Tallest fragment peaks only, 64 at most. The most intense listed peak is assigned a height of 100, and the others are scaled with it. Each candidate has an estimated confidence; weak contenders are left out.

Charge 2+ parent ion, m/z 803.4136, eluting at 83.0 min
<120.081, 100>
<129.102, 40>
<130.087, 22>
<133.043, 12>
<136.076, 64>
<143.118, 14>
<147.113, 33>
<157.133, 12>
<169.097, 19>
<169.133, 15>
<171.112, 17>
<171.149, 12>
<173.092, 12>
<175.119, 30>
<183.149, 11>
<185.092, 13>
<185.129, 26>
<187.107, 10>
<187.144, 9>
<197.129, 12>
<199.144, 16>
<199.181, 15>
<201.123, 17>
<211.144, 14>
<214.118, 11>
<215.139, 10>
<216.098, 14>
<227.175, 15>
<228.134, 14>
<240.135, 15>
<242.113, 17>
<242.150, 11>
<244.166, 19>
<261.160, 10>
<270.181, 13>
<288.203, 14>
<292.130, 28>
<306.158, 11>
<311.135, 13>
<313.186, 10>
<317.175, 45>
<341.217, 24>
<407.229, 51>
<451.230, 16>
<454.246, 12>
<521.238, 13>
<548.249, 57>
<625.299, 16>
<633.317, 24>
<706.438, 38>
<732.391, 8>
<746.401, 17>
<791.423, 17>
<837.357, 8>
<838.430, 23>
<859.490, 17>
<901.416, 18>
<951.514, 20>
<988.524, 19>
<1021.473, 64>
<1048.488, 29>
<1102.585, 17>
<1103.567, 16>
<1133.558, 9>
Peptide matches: {"VAFWNELLSQEAAK": "99%"}
Modifications: none
Molecular formula: C74H112N18O22
Mass error: -4.5 ppm
Matched intensity: 25%
Bond coverage: 7 of 13
Residues the ladder does not order: V1-A2, F3-W4, S9-A13
Peak labels: 120.081 (immonium F), 129.102 (y1-18), 147.113 (y1), 633.317 (y6), 130.087 (y1-17), 988.524 (y9), 1102.585 (y10), 201.123 (y2-17), 859.490 (y8), 171.112 (b2), 746.401 (y7), 143.118 (a2)

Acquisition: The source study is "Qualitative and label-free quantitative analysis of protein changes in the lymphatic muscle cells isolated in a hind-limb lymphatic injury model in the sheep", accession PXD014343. The sample originates from Ovis aries. Sample details: material: primary lymphatic muscle cells (cultured); medium: DMEM high glucose with 10% fetal bovine serum; pooling: cells pooled from three sheep by leg of origin. Protein digestion was performed with trypsin. The mass spectrometer used for acquisition was Q Exactive.